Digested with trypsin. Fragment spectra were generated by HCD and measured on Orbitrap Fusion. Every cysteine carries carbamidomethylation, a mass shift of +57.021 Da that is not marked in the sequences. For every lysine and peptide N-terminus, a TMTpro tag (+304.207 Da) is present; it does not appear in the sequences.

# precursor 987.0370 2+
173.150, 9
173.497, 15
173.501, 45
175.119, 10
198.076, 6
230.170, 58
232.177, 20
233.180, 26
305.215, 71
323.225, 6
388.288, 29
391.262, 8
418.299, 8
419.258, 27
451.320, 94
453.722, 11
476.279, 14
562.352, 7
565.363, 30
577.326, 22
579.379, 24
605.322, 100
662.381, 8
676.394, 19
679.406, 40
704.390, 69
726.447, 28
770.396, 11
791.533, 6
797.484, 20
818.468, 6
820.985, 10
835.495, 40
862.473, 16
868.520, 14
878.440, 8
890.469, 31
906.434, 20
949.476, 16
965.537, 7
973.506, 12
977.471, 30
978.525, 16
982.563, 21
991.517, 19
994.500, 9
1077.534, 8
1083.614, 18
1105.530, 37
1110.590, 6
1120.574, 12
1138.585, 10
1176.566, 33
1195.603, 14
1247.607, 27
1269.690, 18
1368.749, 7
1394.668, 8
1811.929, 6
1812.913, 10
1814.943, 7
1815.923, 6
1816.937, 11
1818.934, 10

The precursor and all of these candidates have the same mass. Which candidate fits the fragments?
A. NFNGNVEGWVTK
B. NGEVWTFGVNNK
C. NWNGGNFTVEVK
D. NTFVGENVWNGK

Option: B; peptide: NGEVWTFGVNNK. Count the b and y ions that match: 3 for A, 16 for B, 4 for C and 2 for D.

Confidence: 0.99
Fragment ions: {"cleaved tag": 305.215, "a1": 391.262, "b1": 419.258, "y1": 451.320, "b2": 476.279, "y2": 565.363, "a3": 577.326, "b3": 605.322, "y3-NH3": 662.381, "a4": 676.394, "y3": 679.406, "b4": 704.390, "y5-NH3": 818.468, "y5": 835.495, "a5": 862.473, "b5": 890.469, "y6-NH3": 965.537, "b6-H2O": 973.506, "p-NH3²⁺": 978.525, "y6": 982.563, "b6": 991.517, "y7": 1083.614, "a7": 1110.590, "b7-H2O": 1120.574, "b7": 1138.585, "b8": 1195.603, "y8": 1269.690, "y9": 1368.749}